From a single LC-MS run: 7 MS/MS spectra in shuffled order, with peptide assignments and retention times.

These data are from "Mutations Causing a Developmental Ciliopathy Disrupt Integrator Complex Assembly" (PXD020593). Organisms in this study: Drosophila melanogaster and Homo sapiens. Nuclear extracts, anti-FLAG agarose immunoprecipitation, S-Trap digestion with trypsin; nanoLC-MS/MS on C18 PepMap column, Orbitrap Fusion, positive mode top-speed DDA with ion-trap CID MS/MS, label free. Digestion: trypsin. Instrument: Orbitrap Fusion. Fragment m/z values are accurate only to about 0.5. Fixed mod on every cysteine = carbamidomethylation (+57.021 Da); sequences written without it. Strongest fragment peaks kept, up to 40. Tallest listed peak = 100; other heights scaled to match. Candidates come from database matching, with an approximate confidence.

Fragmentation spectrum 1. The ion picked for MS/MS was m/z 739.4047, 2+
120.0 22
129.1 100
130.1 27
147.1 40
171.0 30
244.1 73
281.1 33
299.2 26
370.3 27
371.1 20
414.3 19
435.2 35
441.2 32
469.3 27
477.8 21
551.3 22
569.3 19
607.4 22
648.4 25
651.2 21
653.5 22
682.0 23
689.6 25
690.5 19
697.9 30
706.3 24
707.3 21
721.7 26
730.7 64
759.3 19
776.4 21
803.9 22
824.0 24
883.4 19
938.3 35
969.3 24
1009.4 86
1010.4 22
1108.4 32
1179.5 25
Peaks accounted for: 120.0 imm. F, 129.1 y1-H2O, 147.1 y1, 244.1 y2, 281.1 b3-H2O, 299.2 b3, 370.3 b4, 441.2 a5, 469.3 b5, 730.7 precursor-H2O++, 938.3 y9, 1009.4 y10, 1010.4 y10 isotope, 1108.4 y11, 1179.5 y12
Likeliest peptide: KAVAVANASSSFTPK (99%)
Retention time: 13.9 min

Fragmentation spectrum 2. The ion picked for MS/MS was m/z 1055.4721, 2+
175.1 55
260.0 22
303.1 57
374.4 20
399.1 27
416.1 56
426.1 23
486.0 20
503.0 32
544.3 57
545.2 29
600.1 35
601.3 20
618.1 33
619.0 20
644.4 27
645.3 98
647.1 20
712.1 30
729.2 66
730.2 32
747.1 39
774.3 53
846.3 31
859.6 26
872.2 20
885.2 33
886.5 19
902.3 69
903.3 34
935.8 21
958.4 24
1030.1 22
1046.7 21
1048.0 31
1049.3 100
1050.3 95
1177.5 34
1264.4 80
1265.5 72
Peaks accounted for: 175.1 y1, 260.0 b3, 303.1 y2, 399.1 y3-NH3, 416.1 y3, 486.0 b5-NH3, 503.0 b5, 544.3 y4, 600.1 b6-H2O, 618.1 b6, 645.3 y5, 729.2 b7-H2O, 730.2 b7-H2O isotope, 747.1 b7, 774.3 y6, 846.3 b8, 859.6 y14-H2O++, 902.3 y7, 903.3 y7 isotope, 1049.3 y8, 1177.5 y9, 1264.4 y10, 1265.5 y10 isotope
Likeliest peptide: SDGDQDEVSQFQETQIQR (99%)
Retention time: 20.0 min

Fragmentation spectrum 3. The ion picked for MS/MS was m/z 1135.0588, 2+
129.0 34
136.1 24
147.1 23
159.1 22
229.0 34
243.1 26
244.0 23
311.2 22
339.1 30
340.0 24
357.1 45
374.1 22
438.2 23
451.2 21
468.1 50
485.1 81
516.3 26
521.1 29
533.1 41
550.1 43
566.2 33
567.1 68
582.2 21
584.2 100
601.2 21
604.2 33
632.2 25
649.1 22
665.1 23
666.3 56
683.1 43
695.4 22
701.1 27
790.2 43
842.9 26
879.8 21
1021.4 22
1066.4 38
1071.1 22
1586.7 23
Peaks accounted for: 129.0 y1-H2O, 136.1 imm. Y, 147.1 y1, 229.0 b2, 243.1 y2-NH3, 339.1 b3-H2O, 357.1 b3, 374.1 y3, 468.1 b4-NH3, 485.1 b4, 566.2 b5-H2O, 567.1 b5-NH3, 584.2 b5, 604.2 y5, 665.1 b6-H2O, 666.3 b6-NH3, 683.1 b6, 790.2 y7, 1021.4 y17++, 1066.4 y9, 1586.7 y13
Likeliest peptide: NNQQVVPLFYFEGETENLK (99%)
Retention time: 32.0 min

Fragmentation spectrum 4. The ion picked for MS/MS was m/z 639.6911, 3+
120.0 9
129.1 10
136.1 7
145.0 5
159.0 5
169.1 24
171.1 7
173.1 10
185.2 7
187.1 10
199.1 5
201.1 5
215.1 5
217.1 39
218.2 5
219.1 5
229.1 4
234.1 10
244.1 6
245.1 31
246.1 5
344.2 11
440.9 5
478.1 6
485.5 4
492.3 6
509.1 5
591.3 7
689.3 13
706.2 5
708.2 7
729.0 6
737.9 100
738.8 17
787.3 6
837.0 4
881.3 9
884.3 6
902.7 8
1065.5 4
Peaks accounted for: 120.0 imm. F, 129.1 y1-H2O, 217.1 a2, 234.1 y2, 245.1 b2, 344.2 b3, 478.1 y4, 591.3 y5, 689.3 y12++ or y6-NH3, 706.2 y6, 708.2 b7, 729.0 y13-H2O++, 737.9 y13++, 787.3 y14++, 837.0 y15++, 902.7 y16++
Likeliest peptide: IMVVPPAKDFIDIMLSK (99%)
Retention time: 34.6 min

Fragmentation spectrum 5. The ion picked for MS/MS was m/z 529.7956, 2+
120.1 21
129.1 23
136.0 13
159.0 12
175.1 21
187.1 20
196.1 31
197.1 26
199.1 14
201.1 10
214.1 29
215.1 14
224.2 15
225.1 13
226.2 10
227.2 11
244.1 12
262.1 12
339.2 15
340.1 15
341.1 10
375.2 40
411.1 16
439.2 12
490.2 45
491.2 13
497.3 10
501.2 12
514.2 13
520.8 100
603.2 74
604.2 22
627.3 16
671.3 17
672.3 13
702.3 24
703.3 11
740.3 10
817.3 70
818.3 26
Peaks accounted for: 175.1 y1, 214.1 a2, 262.1 y2, 339.2 b3-H2O, 340.1 b3-NH3, 375.2 y3, 439.2 b4-NH3, 490.2 y4, 491.2 y4 isotope, 520.8 precursor-H2O++, 603.2 y5, 604.2 y5 isotope, 702.3 y6, 703.3 y6 isotope, 817.3 y7, 818.3 y7 isotope
Likeliest peptide: QLDVLDLSR (99%)
Retention time: 24.8 min

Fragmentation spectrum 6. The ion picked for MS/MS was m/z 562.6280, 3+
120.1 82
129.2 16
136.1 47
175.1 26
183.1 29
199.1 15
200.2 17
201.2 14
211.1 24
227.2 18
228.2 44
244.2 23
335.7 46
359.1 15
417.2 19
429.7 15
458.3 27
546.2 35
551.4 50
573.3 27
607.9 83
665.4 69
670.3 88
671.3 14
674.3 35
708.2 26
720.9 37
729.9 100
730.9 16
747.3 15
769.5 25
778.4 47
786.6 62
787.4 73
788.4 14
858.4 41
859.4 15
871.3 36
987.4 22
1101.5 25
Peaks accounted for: 175.1 y1, 211.1 b2-NH3, 228.2 b2, 417.2 y3, 429.7 y7++, 546.2 y4, 551.4 y9++, 607.9 y10++, 665.4 y11++, 674.3 y5, 729.9 y12++, 747.3 b13-H2O++, 769.5 y6-H2O, 786.6 y13++, 787.4 y6, 788.4 y6 isotope, 858.4 y7, 859.4 y7 isotope, 987.4 y8, 1101.5 y9
Likeliest peptide: LNEDLNEALKELER (99%)
Retention time: 26.2 min

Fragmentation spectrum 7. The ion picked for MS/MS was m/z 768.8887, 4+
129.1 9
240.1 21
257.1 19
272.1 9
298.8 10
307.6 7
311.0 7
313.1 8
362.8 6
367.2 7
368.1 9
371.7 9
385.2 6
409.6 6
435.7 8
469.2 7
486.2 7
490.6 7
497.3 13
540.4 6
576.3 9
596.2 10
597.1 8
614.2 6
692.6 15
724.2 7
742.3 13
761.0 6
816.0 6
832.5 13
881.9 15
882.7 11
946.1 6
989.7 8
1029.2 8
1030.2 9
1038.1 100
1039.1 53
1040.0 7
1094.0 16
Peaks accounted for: 129.1 b2++, 240.1 b2-NH3, 257.1 b2, 272.1 y2, 307.6 b6++, 311.0 b3-NH3, 313.1 y5++, 367.2 b4-H2O, 368.1 b4-NH3, 371.7 b7++, 385.2 b4, 435.7 b8++, 469.2 b5-NH3, 486.2 b5, 497.3 y4, 576.3 y10++, 596.2 b6-H2O, 614.2 b6, 692.6 y18+++, 724.2 b7-H2O, 742.3 b7, 832.5 y14++, 881.9 y15++, 946.1 y16++, 989.7 y17++, 1029.2 y18-H2O++, 1038.1 y18++
Likeliest peptide: QQAGTQQQQPSQVQQQQAAQQQQPKPR (99%)
Retention time: 10.9 min